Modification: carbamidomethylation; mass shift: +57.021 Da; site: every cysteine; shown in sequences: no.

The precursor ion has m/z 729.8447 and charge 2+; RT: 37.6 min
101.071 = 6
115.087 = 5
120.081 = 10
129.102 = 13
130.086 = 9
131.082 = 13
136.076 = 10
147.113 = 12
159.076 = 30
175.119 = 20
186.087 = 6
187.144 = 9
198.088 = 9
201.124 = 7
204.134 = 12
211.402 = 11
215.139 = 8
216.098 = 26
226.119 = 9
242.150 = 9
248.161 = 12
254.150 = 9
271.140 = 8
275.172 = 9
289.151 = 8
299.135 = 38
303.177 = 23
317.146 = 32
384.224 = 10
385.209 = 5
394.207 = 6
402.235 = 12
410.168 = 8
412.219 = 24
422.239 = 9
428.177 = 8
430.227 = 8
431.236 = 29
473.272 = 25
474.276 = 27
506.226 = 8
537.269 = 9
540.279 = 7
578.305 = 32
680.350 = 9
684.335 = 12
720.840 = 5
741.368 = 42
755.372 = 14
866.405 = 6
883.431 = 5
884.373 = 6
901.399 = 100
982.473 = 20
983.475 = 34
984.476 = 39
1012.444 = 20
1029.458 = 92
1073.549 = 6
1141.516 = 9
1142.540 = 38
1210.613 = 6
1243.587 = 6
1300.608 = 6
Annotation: y1+ +R 175.119 | y2+ +Q 303.177 | y3+ +Q 431.236 | y4+ +F 578.305 | y5+ +Y 741.368 | y6+ +C 901.399 | y7+ +Q 1029.458 | y8+ +L 1142.540 | y9+ +T 1243.587 | y10+ +G 1300.608 | b2+ +TG 159.076 | b3+ +G 216.098 | b4+ +T 317.146 | b5+ +L 430.227 | y6-NH3+ 884.373 | b3-H2O+ 198.088 | b4-H2O+ 299.135 | b5-H2O+ 412.219 | b6-H2O+ 540.279 | a2+ 131.082 | a4+ 289.151 | a5+ 402.235 | p-H2O++ 720.840 | internal TL-CO 187.144 | internal TL 215.139 | internal LQ 242.150 | imm Q 101.071 | imm F 120.081 | imm Y 136.076
First choice: TGGTLQCYFQQR [99%]
Bond coverage: 10 of 11
Organism: Synechocystis sp.
Precursor neutral mass: 1457.675 Da
Order not fixed by the main ion series: T1-G2

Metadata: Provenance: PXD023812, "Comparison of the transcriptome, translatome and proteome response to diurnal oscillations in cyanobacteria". Taxon: Synechocystis sp. PCC 6803 substr. GT-I. Recorded for this sample: strain: PCC 6803 substrain GT-I; material: cells; medium: BG-11; setting: turbidostat photobioreactor, artificial day-night light regime, 7% CO2. The digestion used trypsin. The spectra come from Q Exactive HF, and fragmentation was by HCD.